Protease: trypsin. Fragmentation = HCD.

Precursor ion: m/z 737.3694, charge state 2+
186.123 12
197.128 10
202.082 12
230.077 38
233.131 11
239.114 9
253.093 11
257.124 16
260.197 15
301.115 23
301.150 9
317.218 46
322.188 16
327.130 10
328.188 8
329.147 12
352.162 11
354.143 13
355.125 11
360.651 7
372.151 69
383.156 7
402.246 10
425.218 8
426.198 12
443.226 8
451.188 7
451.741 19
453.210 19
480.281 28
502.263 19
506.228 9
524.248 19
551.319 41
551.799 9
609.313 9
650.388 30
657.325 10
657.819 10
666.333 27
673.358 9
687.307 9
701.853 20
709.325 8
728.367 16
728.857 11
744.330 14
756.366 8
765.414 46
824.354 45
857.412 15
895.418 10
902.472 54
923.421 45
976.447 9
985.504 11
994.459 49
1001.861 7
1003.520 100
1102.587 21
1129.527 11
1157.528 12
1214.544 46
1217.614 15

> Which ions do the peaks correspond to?
260.197: y2 +IK
317.218: y3 +G
480.281: y4 +Y
551.319: y5 +A
650.388: y6 +V
765.414: y7 +D
902.472: y8 +H
451.741: y8 2+
1003.520: y9 +T
502.263: y9 2+
1102.587: y10 +V
551.799: y10 2+
1217.614: y11 +D
609.313: y11 2+
666.333: y12 2+ +N
701.853: y13 2+ +A
257.124: b3 +AAN
372.151: b4 +D
709.325: b7 +VTH
824.354: b8 +D
923.421: b9 +V
994.459: b10 +A
1157.528: b11 +Y
1214.544: b12 +G
443.226: y8-NH3 2+
985.504: y9-H2O
657.325: y12-H2O 2+
657.819: y12-NH3 2+
239.114: b3-H2O
354.143: b4-H2O
355.125: b4-NH3
453.210: b5-H2O
976.447: b10-H2O
1129.527: a11
728.367: prec-H2O 2+
728.857: prec-NH3 2+
202.082: internal ND-CO
230.077: internal ND
253.093: internal HD
301.115: internal AND
329.147: internal NDV
352.162: internal HDV

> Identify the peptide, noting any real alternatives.
* AANDVTHDVAYGIK | confident